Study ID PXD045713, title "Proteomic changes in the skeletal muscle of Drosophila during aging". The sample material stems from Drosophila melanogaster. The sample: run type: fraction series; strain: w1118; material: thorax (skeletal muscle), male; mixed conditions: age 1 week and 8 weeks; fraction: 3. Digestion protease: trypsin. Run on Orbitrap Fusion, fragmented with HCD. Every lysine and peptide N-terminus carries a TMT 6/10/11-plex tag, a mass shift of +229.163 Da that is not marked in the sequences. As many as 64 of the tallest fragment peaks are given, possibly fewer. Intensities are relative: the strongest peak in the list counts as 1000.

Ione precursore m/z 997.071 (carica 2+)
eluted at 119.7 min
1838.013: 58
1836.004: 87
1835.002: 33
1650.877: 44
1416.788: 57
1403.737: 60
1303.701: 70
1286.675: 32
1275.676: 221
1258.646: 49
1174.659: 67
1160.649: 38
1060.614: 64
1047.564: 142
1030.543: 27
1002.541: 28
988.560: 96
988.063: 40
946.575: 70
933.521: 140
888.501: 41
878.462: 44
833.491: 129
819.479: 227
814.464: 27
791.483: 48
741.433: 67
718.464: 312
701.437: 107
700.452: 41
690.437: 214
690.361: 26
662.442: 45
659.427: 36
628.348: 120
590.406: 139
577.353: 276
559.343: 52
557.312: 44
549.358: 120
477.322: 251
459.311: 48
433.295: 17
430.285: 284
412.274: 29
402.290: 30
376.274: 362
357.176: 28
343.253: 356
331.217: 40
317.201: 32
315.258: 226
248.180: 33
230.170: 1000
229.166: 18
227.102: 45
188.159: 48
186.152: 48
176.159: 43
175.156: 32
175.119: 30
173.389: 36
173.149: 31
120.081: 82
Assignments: immonium F 120.081; cleaved tag 230.170; a1 315.258; b1 343.253; int LEN 357.176; y1 376.274; a2 402.290; b2-H2O 412.274; b2 430.285; y2-H2O 459.311; y2 477.322; a3 549.358; b3-H2O 559.343; b3 577.353; y3 590.406; a4 662.442; b4 690.437; y4-H2O 700.452; y4-NH3 701.437; y4 718.464; a5 791.483; b5 819.479; y5 833.491; b6 933.521; y6 946.575; parent-H2O++ 988.063; parent-NH3++ 988.560; b7-NH3 1030.543; b7 1047.564; y7 1060.614; b8 1160.649; y8 1174.659; b9-NH3 1258.646; b9 1275.676; y9-NH3 1286.675; y9 1303.701; b10 1403.737; y10 1416.788; y12 1650.877
Hits:
#1 ISFLENNLDQLTK (prob. 99%)
Mods: only the fixed ones
Monoisotopic mass: 1992.1297 Da
Backbone bonds with an ion: 12 of 12
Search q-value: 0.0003
Protein match: Kinesin heavy chain (Khc, P17210)
Protein positions: 854-866
Species: Drosophila melanogaster
Measured neutral mass: 1992.127 Da
Order taken from the database: none